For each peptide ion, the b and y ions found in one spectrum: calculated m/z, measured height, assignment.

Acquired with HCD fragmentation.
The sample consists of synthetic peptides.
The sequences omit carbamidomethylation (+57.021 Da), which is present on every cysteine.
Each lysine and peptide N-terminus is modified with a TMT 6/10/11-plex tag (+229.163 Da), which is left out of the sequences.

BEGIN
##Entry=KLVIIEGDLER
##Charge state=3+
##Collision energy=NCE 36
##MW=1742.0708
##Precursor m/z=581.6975
Ion m/z|Abund|Ion
663.924|100|b(8)(2+)
400.294|71|b(3)(2+)
456.836|46|b(4)(2+)
417.246|43|y(3)
350.760|37|b(2)(2+)
175.119|32|y(1)
944.505|31|y(8)
513.378|26|b(5)(2+)
577.899|24|b(6)(2+)
831.421|24|y(7)
589.294|21|y(5)
294.218|18|b(1)(2+)
718.337|17|y(6)
784.987|12|b(10)(2+)
606.410|9|b(7)(2+)
1043.573|9|y(9)
1156.657|9|y(10)
720.466|8|b(9)(2+)
799.581|6|b(3)
587.428|4|b(1)
912.665|4|b(4)
700.512|3|b(2)
1326.840|2|b(8)
304.162|1|y(2)
532.273|1|y(4)
END

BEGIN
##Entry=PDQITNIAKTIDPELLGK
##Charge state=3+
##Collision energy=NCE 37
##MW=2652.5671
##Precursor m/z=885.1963
Ion m/z|Abund|Ion
885.014|100|b(12)(2+)
433.297|35|y(2)
376.276|25|y(1)
720.435|20|b(9)(2+)
546.381|18|y(3)
570.308|18|b(3)
770.959|18|b(10)(2+)
659.465|15|y(4)
683.393|12|b(4)
827.501|10|b(11)(2+)
898.483|8|b(6)
1000.588|8|y(7)
784.440|5|b(5)
786.492|5|y(10)(2+)
822.011|5|y(11)(2+)
878.553|5|y(12)(2+)
986.098|5|y(14)(2+)
998.062|5|b(14)(2+)
1011.567|5|b(7)
1082.604|5|b(8)
1113.672|5|y(8)
1214.719|5|y(9)
788.508|2|y(5)
1054.604|2|b(15)(2+)
END

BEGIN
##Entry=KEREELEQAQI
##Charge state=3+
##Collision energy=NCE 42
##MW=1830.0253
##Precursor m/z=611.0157
Ion m/z|Abund|Ion
686.895|100|b(7)(2+)
750.925|61|b(8)(2+)
565.832|39|b(5)(2+)
132.102|18|y(1)
622.374|17|b(6)(2+)
786.443|9|b(9)(2+)
436.790|6|b(3)(2+)
358.739|4|b(2)(2+)
1372.784|4|b(7)
260.160|3|y(2)
587.428|3|b(1)
716.471|3|b(2)
294.218|2|b(1)(2+)
850.473|2|b(10)(2+)
END

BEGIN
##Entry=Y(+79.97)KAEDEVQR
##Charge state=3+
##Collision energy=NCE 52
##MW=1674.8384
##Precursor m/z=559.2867
Ion m/z|Abund|Ion
175.119|100|y(1)
573.286|40|b(5)(2+)
531.289|39|y(4)
402.246|23|y(3)
473.200|19|b(1)
646.315|15|y(5)
303.178|11|y(2)
515.772|11|b(4)(2+)
451.251|9|b(3)(2+)
846.395|7|y(7)
415.733|6|b(2)(2+)
637.807|6|b(6)(2+)
775.358|4|y(6)
END

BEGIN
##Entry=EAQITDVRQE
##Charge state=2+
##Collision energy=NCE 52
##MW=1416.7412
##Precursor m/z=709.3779
Ion m/z|Abund|Ion
359.213|100|b(1)
558.308|92|b(3)
430.250|78|b(2)
531.289|52|y(4)
432.220|10|y(3)
887.467|10|b(6)
276.119|9|y(2)
671.393|8|b(4)
148.060|6|y(1)
772.440|3|b(5)
646.315|1|y(5)
END